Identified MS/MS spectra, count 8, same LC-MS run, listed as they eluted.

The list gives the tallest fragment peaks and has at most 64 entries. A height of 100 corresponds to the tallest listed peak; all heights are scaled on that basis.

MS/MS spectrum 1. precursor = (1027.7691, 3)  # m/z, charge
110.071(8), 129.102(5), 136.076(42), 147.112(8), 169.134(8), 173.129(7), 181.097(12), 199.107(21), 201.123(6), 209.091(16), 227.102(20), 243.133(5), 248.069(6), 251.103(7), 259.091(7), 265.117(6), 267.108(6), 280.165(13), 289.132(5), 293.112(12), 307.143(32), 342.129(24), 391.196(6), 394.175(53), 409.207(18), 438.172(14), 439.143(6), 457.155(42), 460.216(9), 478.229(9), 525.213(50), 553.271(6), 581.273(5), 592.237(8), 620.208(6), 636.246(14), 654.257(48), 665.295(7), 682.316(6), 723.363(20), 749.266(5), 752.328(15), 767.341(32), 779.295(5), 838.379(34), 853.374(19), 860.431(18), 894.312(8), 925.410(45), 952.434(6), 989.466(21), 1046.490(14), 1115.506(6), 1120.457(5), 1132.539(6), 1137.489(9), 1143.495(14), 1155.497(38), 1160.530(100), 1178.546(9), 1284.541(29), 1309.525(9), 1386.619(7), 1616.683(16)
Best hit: EPVTSNLHEGNPEDDYEETSALEMSC[Carbamidomethyl]K
Probability correct: 90%
Modified residues: carbamidomethylation on C26 | Precursor mass error: -0.3 ppm | Share of listed intensity explained: 81% | Measured neutral mass: 3080.285 Da | Order not fixed by the main ion series: E1-P2, V3-N11, P12-Y16, E18-T19
Explained peaks:
110.071(8) "Imm-H", 129.102(5) "y1-18", 136.076(42) "Imm-Y", 147.112(8) "y1", 169.134(8) "none", 173.129(7) "internal VT-28", 181.097(12) "none", 199.107(21) "a2", 201.123(6) "internal VT", 209.091(16) "b2-18", 227.102(20) "b2", 243.133(5) "internal LE", 248.069(6) "internal SC[Carbamidomethyl]", 251.103(7) "none", 259.091(7) "internal EE", 265.117(6) "internal YE-28", 267.108(6) "internal HE", 280.165(13) "none", 289.132(5) "y2-18", 293.112(12) "internal YE", 307.143(32) "y2", 342.129(24) "internal PED", 391.196(6) "none", 394.175(53) "y3", 409.207(18) "b4-18", 438.172(14) "internal HEGN", 439.143(6) "none", 457.155(42) "internal PEDD", 460.216(9) "none", 478.229(9) "none", 525.213(50) "y4", 553.271(6) "none", 581.273(5) "none", 592.237(8) "none", 620.208(6) "none", 636.246(14) "y5-18", 654.257(48) "y5", 665.295(7) "none", 682.316(6) "none", 723.363(20) "b7-18", 749.266(5) "internal PEDDYE", 752.328(15) "none", 767.341(32) "y6", 779.295(5) "none", 838.379(34) "y7", 853.374(19) "none", 860.431(18) "b8-18", 894.312(8) "none", 925.410(45) "y8", 952.434(6) "none", 989.466(21) "b9-18", 1046.490(14) "b10-18", 1115.506(6) "none", 1120.457(5) "none", 1132.539(6) "none", 1137.489(9) "y10-18", 1143.495(14) "none", 1155.497(38) "y10", 1160.530(100) "b11-18", 1178.546(9) "b11", 1284.541(29) "y11", 1309.525(9) "none", 1386.619(7) "b13-18", 1616.683(16) "b15-18"

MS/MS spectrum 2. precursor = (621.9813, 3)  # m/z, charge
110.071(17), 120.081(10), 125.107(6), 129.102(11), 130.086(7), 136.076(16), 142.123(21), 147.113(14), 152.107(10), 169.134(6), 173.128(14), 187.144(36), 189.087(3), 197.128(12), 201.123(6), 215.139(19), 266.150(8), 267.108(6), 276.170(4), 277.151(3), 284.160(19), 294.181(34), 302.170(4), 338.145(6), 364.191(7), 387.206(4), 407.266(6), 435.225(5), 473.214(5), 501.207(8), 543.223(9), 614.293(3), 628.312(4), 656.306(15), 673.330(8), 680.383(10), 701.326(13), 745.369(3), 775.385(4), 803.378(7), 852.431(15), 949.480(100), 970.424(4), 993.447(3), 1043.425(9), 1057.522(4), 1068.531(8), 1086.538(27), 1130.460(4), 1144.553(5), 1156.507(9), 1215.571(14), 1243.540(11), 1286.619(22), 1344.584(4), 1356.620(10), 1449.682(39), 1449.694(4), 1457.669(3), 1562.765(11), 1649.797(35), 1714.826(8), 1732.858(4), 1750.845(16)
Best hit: LTSLYAEHPGDC[Carbamidomethyl]LIFK
Probability correct: 99%
Modified residues: carbamidomethylation on C12 | Precursor mass error: -0.9 ppm | Share of listed intensity explained: 77% | Measured neutral mass: 1862.922 Da | Order not fixed by the main ion series: G10-D11
Explained peaks:
110.071(17) "Imm-H", 120.081(10) "Imm-F", 125.107(6) "none", 129.102(11) "y1-18", 130.086(7) "y1-17", 136.076(16) "Imm-Y", 142.123(21) "none", 147.113(14) "y1", 152.107(10) "none", 169.134(6) "none", 173.128(14) "internal SL-28", 187.144(36) "a2", 189.087(3) "internal TS", 197.128(12) "b2-18", 201.123(6) "internal SL", 215.139(19) "b2", 266.150(8) "none", 267.108(6) "internal EH", 276.170(4) "y2-18", 277.151(3) "y2-17", 284.160(19) "b3-18", 294.181(34) "y2", 302.170(4) "b3", 338.145(6) "internal AEH", 364.191(7) "none", 387.206(4) "internal C[Carbamidomethyl]LI", 407.266(6) "y3", 435.225(5) "internal SLYA", 473.214(5) "none", 501.207(8) "internal YAEH", 543.223(9) "internal PGDC[Carbamidomethyl]L", 614.293(3) "none", 628.312(4) "none", 656.306(15) "internal PGDC[Carbamidomethyl]LI", 673.330(8) "none", 680.383(10) "y5", 701.326(13) "none", 745.369(3) "none", 775.385(4) "none", 803.378(7) "none", 852.431(15) "y7", 949.480(100) "y8", 970.424(4) "none", 993.447(3) "none", 1043.425(9) "none", 1057.522(4) "none", 1068.531(8) "y9-18", 1086.538(27) "y9", 1130.460(4) "none", 1144.553(5) "none", 1156.507(9) "none", 1215.571(14) "y10", 1243.540(11) "none", 1286.619(22) "y11", 1344.584(4) "b12", 1356.620(10) "none", 1449.682(39) "y12", 1449.694(4) "none", 1457.669(3) "b13", 1562.765(11) "y13", 1649.797(35) "y14", 1714.826(8) "none", 1732.858(4) "none", 1750.845(16) "y15"

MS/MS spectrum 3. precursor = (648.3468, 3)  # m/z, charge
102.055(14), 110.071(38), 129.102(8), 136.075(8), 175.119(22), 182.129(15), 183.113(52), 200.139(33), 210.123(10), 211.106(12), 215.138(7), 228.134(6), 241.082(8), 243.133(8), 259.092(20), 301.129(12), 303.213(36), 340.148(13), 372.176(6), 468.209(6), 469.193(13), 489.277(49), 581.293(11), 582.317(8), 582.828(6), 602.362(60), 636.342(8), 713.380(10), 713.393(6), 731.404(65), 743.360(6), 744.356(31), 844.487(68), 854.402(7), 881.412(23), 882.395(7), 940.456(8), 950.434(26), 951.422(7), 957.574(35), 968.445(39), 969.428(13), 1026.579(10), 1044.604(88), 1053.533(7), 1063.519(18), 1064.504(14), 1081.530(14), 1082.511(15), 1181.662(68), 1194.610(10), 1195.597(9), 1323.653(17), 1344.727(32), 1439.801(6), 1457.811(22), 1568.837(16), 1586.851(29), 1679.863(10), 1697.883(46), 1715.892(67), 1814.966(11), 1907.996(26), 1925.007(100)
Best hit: QVEELYHSLLELGEKR
Probability correct: 99%
Modified residues: none | Precursor mass error: +1.3 ppm | Share of listed intensity explained: 76% | Measured neutral mass: 1942.019 Da | Order not fixed by the main ion series: G13-E14
Explained peaks:
102.055(14) "Imm-E", 110.071(38) "Imm-H", 129.102(8) "none", 136.075(8) "Imm-Y", 175.119(22) "y1", 182.129(15) "none", 183.113(52) "none", 200.139(33) "a2", 210.123(10) "b2-18", 211.106(12) "b2-17", 215.138(7) "internal EL-28", 228.134(6) "b2", 241.082(8) "internal EE-18", 243.133(8) "internal EL", 259.092(20) "internal EE", 301.129(12) "internal YH", 303.213(36) "y2", 340.148(13) "b3-17", 372.176(6) "internal EEL", 468.209(6) "b4-18", 469.193(13) "b4-17", 489.277(49) "y4", 581.293(11) "b5-18", 582.317(8) "none", 582.828(6) "none", 602.362(60) "y5", 636.342(8) "none", 713.380(10) "none", 713.393(6) "y6-18", 731.404(65) "y6", 743.360(6) "none", 744.356(31) "b6-18", 844.487(68) "y7", 854.402(7) "none", 881.412(23) "b7-18", 882.395(7) "b7-17", 940.456(8) "none", 950.434(26) "none", 951.422(7) "none", 957.574(35) "y8", 968.445(39) "b8-18", 969.428(13) "b8-17", 1026.579(10) "none", 1044.604(88) "y9", 1053.533(7) "none", 1063.519(18) "none", 1064.504(14) "none", 1081.530(14) "b9-18", 1082.511(15) "b9-17", 1181.662(68) "y10", 1194.610(10) "b10-18", 1195.597(9) "b10-17", 1323.653(17) "b11-18", 1344.727(32) "y11", 1439.801(6) "y12-18", 1457.811(22) "y12", 1568.837(16) "y13-18", 1586.851(29) "y13", 1679.863(10) "none", 1697.883(46) "y14-18", 1715.892(67) "y14", 1814.966(11) "y15", 1907.996(26) "none", 1925.007(100) "none"

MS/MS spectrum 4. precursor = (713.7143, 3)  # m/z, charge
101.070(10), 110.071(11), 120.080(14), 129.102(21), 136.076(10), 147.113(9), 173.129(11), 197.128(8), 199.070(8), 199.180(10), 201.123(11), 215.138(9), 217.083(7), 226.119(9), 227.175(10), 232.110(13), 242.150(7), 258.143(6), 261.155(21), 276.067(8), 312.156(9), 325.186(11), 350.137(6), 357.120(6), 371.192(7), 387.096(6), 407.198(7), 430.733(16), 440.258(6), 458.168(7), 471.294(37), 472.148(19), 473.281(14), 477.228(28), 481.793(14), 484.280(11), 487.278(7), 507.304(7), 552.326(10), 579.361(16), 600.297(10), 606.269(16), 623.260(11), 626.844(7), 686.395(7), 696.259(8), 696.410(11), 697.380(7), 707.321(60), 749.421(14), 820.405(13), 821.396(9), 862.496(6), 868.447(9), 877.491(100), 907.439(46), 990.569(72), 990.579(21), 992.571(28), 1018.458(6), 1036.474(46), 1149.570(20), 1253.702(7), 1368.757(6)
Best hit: KIQHLEQLLESITESENK
Probability correct: 99%
Modified residues: none | Precursor mass error: -0.4 ppm | Share of listed intensity explained: 63% | Measured neutral mass: 2138.121 Da | Order not fixed by the main ion series: K1-H4, L5-E6, S15-E16
Explained peaks:
101.070(10) "Imm-Q", 110.071(11) "Imm-H", 120.080(14) "none", 129.102(21) "y1-18", 136.076(10) "none", 147.113(9) "y1", 173.129(11) "internal SI-28", 197.128(8) "internal IT-18", 199.070(8) "internal ES-18", 199.180(10) "internal LL-28", 201.123(11) "internal SI", 215.138(9) "internal IT", 217.083(7) "internal ES", 226.119(9) "none", 227.175(10) "internal LL", 232.110(13) "none", 242.150(7) "internal IQ", 258.143(6) "none", 261.155(21) "y2", 276.067(8) "none", 312.156(9) "none", 325.186(11) "none", 350.137(6) "none", 357.120(6) "none", 371.192(7) "internal LEQ", 387.096(6) "none", 407.198(7) "none", 430.733(16) "b7-17^2", 440.258(6) "none", 458.168(7) "none", 471.294(37) "none", 472.148(19) "none", 473.281(14) "none", 477.228(28) "y4", 481.793(14) "none", 484.280(11) "internal LEQL", 487.278(7) "b8-17^2", 507.304(7) "b4", 552.326(10) "b9^2", 579.361(16) "none", 600.297(10) "none", 606.269(16) "y5", 623.260(11) "none", 626.844(7) "none", 686.395(7) "none", 696.259(8) "none", 696.410(11) "none", 697.380(7) "none", 707.321(60) "y6", 749.421(14) "b6", 820.405(13) "y7", 821.396(9) "none", 862.496(6) "none", 868.447(9) "none", 877.491(100) "b7", 907.439(46) "y8", 990.569(72) "b8", 990.579(21) "none", 992.571(28) "none", 1018.458(6) "y9-18", 1036.474(46) "y9", 1149.570(20) "y10", 1253.702(7) "none", 1368.757(6) "none"

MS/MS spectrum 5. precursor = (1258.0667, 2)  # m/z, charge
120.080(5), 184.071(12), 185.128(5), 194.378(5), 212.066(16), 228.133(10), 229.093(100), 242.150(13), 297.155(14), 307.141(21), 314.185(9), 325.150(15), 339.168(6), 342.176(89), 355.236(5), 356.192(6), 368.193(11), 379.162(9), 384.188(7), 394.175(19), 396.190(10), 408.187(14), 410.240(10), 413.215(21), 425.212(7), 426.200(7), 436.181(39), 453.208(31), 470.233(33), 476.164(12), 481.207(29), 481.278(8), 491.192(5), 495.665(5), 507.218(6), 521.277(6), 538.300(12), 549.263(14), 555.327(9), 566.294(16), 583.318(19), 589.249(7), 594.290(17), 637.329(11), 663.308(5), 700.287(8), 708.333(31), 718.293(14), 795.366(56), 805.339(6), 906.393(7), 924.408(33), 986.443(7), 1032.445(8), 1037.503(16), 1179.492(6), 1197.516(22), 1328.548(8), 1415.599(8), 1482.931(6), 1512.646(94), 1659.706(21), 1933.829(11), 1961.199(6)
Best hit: NNLAGIASDFPSMC[Carbamidomethyl]LESNLSSC[Carbamidomethyl]K
Probability correct: 99%
Modified residues: carbamidomethylation on C14 and carbamidomethylation on C22 | Precursor mass error: -0.0 ppm | Share of listed intensity explained: 74% | Measured neutral mass: 2514.119 Da | Order not fixed by the main ion series: A7-D9, S12-M13, C14-L15, C22-K23
Explained peaks:
120.080(5) "Imm-F", 184.071(12) "none", 185.128(5) "internal LA", 194.378(5) "none", 212.066(16) "b2-17", 228.133(10) "internal NL", 229.093(100) "b2", 242.150(13) "internal LAG", 297.155(14) "none", 307.141(21) "y2", 314.185(9) "a3", 325.150(15) "b3-17", 339.168(6) "none", 342.176(89) "b3", 355.236(5) "internal LAGI", 356.192(6) "internal NLAG", 368.193(11) "none", 379.162(9) "none", 384.188(7) "none", 394.175(19) "y3", 396.190(10) "b4-17", 408.187(14) "none", 410.240(10) "none", 413.215(21) "b4", 425.212(7) "none", 426.200(7) "none", 436.181(39) "none", 453.208(31) "b5-17", 470.233(33) "b5", 476.164(12) "internal PSMC[Carbamidomethyl]", 481.207(29) "y4", 481.278(8) "none", 491.192(5) "none", 495.665(5) "none", 507.218(6) "none", 521.277(6) "none", 538.300(12) "none", 549.263(14) "none", 555.327(9) "a6", 566.294(16) "b6-17", 583.318(19) "b6", 589.249(7) "internal PSMC[Carbamidomethyl]L", 594.290(17) "y5", 637.329(11) "b7-17", 663.308(5) "none", 700.287(8) "none", 708.333(31) "y6", 718.293(14) "internal PSMC[Carbamidomethyl]LE", 795.366(56) "y7", 805.339(6) "none", 906.393(7) "y8-18", 924.408(33) "y8", 986.443(7) "none", 1032.445(8) "none", 1037.503(16) "none", 1179.492(6) "none", 1197.516(22) "y10", 1328.548(8) "none", 1415.599(8) "y12", 1482.931(6) "none", 1512.646(94) "y13", 1659.706(21) "y14", 1933.829(11) "none", 1961.199(6) "none"

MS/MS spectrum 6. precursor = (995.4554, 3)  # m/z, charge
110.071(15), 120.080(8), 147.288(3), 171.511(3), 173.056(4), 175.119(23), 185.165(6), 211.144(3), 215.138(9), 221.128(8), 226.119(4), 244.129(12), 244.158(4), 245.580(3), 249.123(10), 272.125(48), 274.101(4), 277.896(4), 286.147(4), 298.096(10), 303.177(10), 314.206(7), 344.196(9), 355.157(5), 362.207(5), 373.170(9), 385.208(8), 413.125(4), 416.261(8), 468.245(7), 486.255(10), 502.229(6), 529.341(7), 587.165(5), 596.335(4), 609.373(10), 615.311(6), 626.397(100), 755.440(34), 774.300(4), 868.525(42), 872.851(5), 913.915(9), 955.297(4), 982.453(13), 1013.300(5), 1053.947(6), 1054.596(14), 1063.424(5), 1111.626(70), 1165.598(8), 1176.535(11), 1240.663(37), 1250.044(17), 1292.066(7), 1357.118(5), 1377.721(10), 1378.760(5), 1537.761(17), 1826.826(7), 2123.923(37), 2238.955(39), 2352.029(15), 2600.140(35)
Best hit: GDVLTFLDC[Carbamidomethyl]HC[Carbamidomethyl]EC[Carbamidomethyl]HEGWLEPLLQR
Probability correct: 99%
Modified residues: carbamidomethylation on C9, carbamidomethylation on C11 and carbamidomethylation on C13 | Precursor mass error: +1.0 ppm | Share of listed intensity explained: 89% | Measured neutral mass: 2983.344 Da | Order not fixed by the main ion series: G1-D2, C11-E12
Explained peaks:
110.071(15) "Imm-H", 120.080(8) "Imm-F", 147.288(3) "none", 171.511(3) "none", 173.056(4) "b2", 175.119(23) "y1", 185.165(6) "none", 211.144(3) "internal PL", 215.138(9) "internal LT", 221.128(8) "internal TF-28", 226.119(4) "none", 244.129(12) "a3", 244.158(4) "none", 245.580(3) "none", 249.123(10) "internal TF", 272.125(48) "b3", 274.101(4) "none", 277.896(4) "none", 286.147(4) "y2-17", 298.096(10) "internal C[Carbamidomethyl]H", 303.177(10) "y2", 314.206(7) "internal VLT", 344.196(9) "internal LTF-18", 355.157(5) "none", 362.207(5) "internal LTF", 373.170(9) "none", 385.208(8) "b4", 413.125(4) "internal DC[Carbamidomethyl]H", 416.261(8) "y3", 468.245(7) "b5-18", 486.255(10) "b5", 502.229(6) "none", 529.341(7) "y4", 587.165(5) "internal C[Carbamidomethyl]HC[Carbamidomethyl]E", 596.335(4) "none", 609.373(10) "y5-17", 615.311(6) "b6-18", 626.397(100) "y5", 755.440(34) "y6", 774.300(4) "none", 868.525(42) "y7", 872.851(5) "b14^2", 913.915(9) "y14^2", 955.297(4) "none", 982.453(13) "y15^2", 1013.300(5) "none", 1053.947(6) "y16-17^2", 1054.596(14) "y8", 1063.424(5) "none", 1111.626(70) "y9", 1165.598(8) "none", 1176.535(11) "none", 1240.663(37) "y10", 1250.044(17) "y19^2", 1292.066(7) "y20-17^2", 1357.118(5) "y21^2", 1377.721(10) "y11", 1378.760(5) "none", 1537.761(17) "y12", 1826.826(7) "y14", 2123.923(37) "y16", 2238.955(39) "y17", 2352.029(15) "y18", 2600.140(35) "y20"

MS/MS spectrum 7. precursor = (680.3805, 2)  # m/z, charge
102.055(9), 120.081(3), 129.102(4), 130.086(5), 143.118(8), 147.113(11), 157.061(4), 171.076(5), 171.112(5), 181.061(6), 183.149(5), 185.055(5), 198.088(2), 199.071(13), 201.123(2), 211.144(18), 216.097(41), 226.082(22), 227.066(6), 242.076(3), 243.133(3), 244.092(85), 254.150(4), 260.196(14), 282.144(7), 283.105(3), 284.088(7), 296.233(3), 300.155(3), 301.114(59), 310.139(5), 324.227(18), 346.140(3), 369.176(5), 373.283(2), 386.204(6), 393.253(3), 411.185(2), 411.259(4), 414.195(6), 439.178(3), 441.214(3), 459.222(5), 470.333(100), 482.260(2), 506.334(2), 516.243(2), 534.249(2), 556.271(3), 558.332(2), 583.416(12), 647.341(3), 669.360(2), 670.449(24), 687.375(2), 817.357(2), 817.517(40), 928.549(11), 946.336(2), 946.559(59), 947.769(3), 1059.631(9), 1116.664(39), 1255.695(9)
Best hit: NEGIEFSLPLIK
Probability correct: 99%
Modified residues: none | Precursor mass error: +1.4 ppm | Share of listed intensity explained: 84% | Measured neutral mass: 1358.746 Da | Order not fixed by the main ion series: N1-E2
Explained peaks:
102.055(9) "Imm-E", 120.081(3) "Imm-F", 129.102(4) "y1-18", 130.086(5) "y1-17", 143.118(8) "internal GI-28", 147.113(11) "y1", 157.061(4) "none", 171.076(5) "none", 171.112(5) "internal GI", 181.061(6) "none", 183.149(5) "internal LP-28", 185.055(5) "none", 198.088(2) "none", 199.071(13) "none", 201.123(2) "internal SL", 211.144(18) "internal LP", 216.097(41) "a2", 226.082(22) "b2-18", 227.066(6) "b2-17", 242.076(3) "none", 243.133(3) "internal IE", 244.092(85) "b2", 254.150(4) "none", 260.196(14) "y2", 282.144(7) "internal EGI-18", 283.105(3) "b3-18", 284.088(7) "b3-17", 296.233(3) "none", 300.155(3) "internal EGI", 301.114(59) "b3", 310.139(5) "none", 324.227(18) "internal LPL", 346.140(3) "none", 369.176(5) "none", 373.283(2) "y3", 386.204(6) "a4", 393.253(3) "none", 411.185(2) "none", 411.259(4) "internal SLPL", 414.195(6) "b4", 439.178(3) "none", 441.214(3) "none", 459.222(5) "none", 470.333(100) "y4", 482.260(2) "none", 506.334(2) "none", 516.243(2) "none", 534.249(2) "none", 556.271(3) "none", 558.332(2) "none", 583.416(12) "y5", 647.341(3) "none", 669.360(2) "none", 670.449(24) "y6", 687.375(2) "none", 817.357(2) "none", 817.517(40) "y7", 928.549(11) "y8-18", 946.336(2) "none", 946.559(59) "y8", 947.769(3) "none", 1059.631(9) "none", 1116.664(39) "y10", 1255.695(9) "none"

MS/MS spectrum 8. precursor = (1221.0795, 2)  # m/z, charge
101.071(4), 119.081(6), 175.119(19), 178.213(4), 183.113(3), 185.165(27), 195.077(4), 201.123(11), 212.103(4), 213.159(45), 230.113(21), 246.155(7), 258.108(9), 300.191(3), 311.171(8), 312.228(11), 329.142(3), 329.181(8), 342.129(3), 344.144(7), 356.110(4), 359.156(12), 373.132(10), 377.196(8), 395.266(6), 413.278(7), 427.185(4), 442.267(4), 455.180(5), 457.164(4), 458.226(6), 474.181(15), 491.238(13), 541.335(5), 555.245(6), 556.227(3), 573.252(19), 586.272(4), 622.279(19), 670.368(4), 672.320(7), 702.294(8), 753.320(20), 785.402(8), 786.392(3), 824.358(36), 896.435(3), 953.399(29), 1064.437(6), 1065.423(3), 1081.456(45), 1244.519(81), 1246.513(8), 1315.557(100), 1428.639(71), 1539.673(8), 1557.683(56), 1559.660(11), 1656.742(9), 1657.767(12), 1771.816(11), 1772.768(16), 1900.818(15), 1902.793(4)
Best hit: LVVTQEDVELAYQEAMMNMAR
Probability correct: 99%
Modified residues: none | Precursor mass error: +0.3 ppm | Share of listed intensity explained: 83% | Measured neutral mass: 2440.144 Da | Order not fixed by the main ion series: L1-V2, E6-D7
Explained peaks:
101.071(4) "Imm-Q", 119.081(6) "none", 175.119(19) "y1", 178.213(4) "none", 183.113(3) "internal VT-18", 185.165(27) "a2", 195.077(4) "none", 201.123(11) "internal VT", 212.103(4) "internal TQ-18", 213.159(45) "b2", 230.113(21) "internal TQ", 246.155(7) "y2", 258.108(9) "internal QE", 300.191(3) "internal VVT", 311.171(8) "internal VTQ-18", 312.228(11) "b3", 329.142(3) "internal QEA", 329.181(8) "internal VTQ", 342.129(3) "none", 344.144(7) "internal EDV", 356.110(4) "none", 359.156(12) "internal TQE", 373.132(10) "internal QED", 377.196(8) "y3", 395.266(6) "b4-18", 413.278(7) "b4", 427.185(4) "none", 442.267(4) "none", 455.180(5) "none", 457.164(4) "none", 458.226(6) "internal VTQE", 474.181(15) "internal TQED", 491.238(13) "y4", 541.335(5) "b5", 555.245(6) "none", 556.227(3) "none", 573.252(19) "none", 586.272(4) "none", 622.279(19) "y5", 670.368(4) "none", 672.320(7) "none", 702.294(8) "none", 753.320(20) "y6", 785.402(8) "b7", 786.392(3) "none", 824.358(36) "y7", 896.435(3) "none", 953.399(29) "y8", 1064.437(6) "y9-17", 1065.423(3) "none", 1081.456(45) "y9", 1244.519(81) "y10", 1246.513(8) "none", 1315.557(100) "y11", 1428.639(71) "y12", 1539.673(8) "y13-18", 1557.683(56) "y13", 1559.660(11) "none", 1656.742(9) "y14", 1657.767(12) "none", 1771.816(11) "none", 1772.768(16) "none", 1900.818(15) "y16", 1902.793(4) "none"

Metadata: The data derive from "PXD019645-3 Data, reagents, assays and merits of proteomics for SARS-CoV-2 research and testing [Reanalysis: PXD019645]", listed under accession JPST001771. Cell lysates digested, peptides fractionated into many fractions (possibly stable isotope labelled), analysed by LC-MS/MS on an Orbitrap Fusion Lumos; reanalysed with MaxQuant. Experimental condition: material: cells. Protease used: trypsin. Data acquired on Orbitrap Fusion Lumos.